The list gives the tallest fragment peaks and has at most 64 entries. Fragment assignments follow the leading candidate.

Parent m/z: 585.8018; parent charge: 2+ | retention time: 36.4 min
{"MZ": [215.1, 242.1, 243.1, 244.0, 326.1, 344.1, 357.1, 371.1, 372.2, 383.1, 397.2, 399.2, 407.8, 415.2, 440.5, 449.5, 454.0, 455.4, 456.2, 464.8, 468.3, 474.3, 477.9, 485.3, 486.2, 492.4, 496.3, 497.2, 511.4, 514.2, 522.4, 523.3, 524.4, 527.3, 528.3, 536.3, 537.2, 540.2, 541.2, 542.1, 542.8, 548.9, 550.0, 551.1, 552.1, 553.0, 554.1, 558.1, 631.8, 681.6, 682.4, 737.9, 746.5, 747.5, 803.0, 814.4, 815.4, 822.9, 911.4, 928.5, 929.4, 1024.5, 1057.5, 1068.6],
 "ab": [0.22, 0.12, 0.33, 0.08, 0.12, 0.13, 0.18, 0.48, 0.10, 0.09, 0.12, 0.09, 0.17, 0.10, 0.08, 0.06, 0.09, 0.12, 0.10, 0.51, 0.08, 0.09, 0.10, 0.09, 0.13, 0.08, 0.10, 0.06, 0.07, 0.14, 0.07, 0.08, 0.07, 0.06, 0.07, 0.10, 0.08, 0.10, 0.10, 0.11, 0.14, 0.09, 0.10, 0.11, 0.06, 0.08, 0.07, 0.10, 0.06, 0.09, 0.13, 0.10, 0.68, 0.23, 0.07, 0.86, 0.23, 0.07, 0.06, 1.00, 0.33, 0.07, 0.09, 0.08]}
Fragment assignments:
y4: 474.3
y7 +PNE: 814.4
y7++: 407.8
y8 +N: 928.5
y8++: 464.8
y9 +E: 1057.5
b2 +IE: 243.1
b3 +N: 357.1
b4 +P: 454.0
b9: 1024.5
y8-NH3: 911.4
b5-NH3: 551.1
a2: 215.1
y7 13C: 815.4
y8 13C: 929.4
ID: IENPNEVEVK (99%)
Calculated mass: 1169.5928 Da
Backbone bonds with an ion: 6 of 9
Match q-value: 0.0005
Source protein: Uncharacterized protein (mhp107, Q601U4)
Residues: 224-233
Precursor neutral mass: 1169.589 Da

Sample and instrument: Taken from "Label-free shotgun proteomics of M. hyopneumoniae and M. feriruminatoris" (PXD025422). Species listed for the study: Mesomycoplasma hyopneumoniae 232 and Mycoplasma feriruminatoris. Sample details: strain: 232; material: cells; medium: Hayflick medium without glucose with 0.5% sodium pyruvate; time: 48 h growth. Proteins were cut into peptides with trypsin. Fragmentation: CID; instrument: LTQ Orbitrap Velos. Low-resolution MS/MS; allow 0.5 m/z on fragment masses.